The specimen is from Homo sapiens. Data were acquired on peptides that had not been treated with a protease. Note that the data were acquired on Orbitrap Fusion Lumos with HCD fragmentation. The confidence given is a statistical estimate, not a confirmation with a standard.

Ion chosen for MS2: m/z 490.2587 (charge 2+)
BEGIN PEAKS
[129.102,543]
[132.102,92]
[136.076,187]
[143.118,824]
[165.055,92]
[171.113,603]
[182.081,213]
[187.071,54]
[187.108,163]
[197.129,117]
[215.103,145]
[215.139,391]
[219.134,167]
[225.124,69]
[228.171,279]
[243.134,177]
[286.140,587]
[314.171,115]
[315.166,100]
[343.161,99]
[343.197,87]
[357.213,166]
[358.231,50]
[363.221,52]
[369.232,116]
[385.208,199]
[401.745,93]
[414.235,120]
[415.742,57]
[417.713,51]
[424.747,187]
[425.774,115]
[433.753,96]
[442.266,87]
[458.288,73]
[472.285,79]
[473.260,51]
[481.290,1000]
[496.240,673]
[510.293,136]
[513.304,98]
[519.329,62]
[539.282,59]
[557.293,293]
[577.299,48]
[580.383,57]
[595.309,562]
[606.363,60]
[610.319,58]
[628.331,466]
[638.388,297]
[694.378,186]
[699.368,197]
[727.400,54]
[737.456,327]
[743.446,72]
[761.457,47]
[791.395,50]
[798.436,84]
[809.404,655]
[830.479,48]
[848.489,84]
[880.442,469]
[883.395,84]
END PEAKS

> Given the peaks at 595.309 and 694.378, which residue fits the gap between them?
gap=99.069; residue=valine (V); residue mass=99.068

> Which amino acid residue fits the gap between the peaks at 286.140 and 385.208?
Difference 99.068, in line with valine (V) (residue mass 99.068).

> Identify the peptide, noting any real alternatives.
  VADVVKDAY	99%

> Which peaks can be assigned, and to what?
136.076 imm Y, 143.118 a2, 171.113 b2, 182.081 y1, 187.071 int AD, 187.108 int DV-CO, 215.103 int DV, 228.171 int VK, 286.140 b3, 314.171 int DVV, 315.166 int KDA, 343.197 int VKD, 357.213 a4, 385.208 b4, 414.235 int VKDA, 442.266 int DVVK, 496.240 y4, 577.299 y5-H2O, 595.309 y5, 694.378 y6, 727.400 b7, 791.395 y7-H2O, 798.436 b8, 809.404 y7, 880.442 y8

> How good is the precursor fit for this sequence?
m/z (calc) = 490.2584; error = +0.6 ppm.